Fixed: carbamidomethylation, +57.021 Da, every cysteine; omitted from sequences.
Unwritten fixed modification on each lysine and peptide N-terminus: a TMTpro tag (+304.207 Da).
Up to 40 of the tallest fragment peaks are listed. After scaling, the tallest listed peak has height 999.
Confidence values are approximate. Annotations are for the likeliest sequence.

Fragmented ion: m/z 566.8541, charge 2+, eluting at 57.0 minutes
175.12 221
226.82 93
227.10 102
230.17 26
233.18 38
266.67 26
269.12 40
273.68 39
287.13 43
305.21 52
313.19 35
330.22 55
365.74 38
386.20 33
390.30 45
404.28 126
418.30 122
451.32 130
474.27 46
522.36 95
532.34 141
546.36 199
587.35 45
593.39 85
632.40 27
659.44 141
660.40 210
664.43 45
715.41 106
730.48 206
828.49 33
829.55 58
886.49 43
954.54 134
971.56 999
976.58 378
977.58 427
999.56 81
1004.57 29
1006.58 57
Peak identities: 175.12 y1 +R | 474.27 y4 +AVE | 587.35 y5 +I | 715.41 y6 +Q | 418.30 b1 +I | 546.36 b2 +Q | 659.44 b3 +I | 730.48 b4 +A | 829.55 b5 +V | 287.13 y2-NH3 | 386.20 y3-NH3 | 390.30 a1 | 313.19 int. QIA | 305.21 cleaved tag
Top hit: IQIAVER
Posterior probability: 99%
Calculated mass: 1131.6936 Da
Error: -0.0 ppm
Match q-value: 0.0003
Protein's organism: Bdellovibrio bacteriovorus
Apparently also in the isolation window: VQQPEFAAAK, charge 3, m/z 566.33; its peaks: 451.32 y1 | 522.36 y2 | 532.34 b2 | 593.39 y3 | 660.40 b3 | 664.43 y4 | 886.49 b5

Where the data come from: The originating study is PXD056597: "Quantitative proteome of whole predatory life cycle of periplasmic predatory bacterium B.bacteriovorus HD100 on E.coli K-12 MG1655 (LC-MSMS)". The analysed material came from Bdellovibrio bacteriovorus HD100. Sample details: strain: HD100 and K-12 MG1655; material: cell pellet; genotype: wild type; medium: Ca/HEPES buffer. Enzyme used for proteolysis: trypsin. Measured on Orbitrap Fusion Lumos.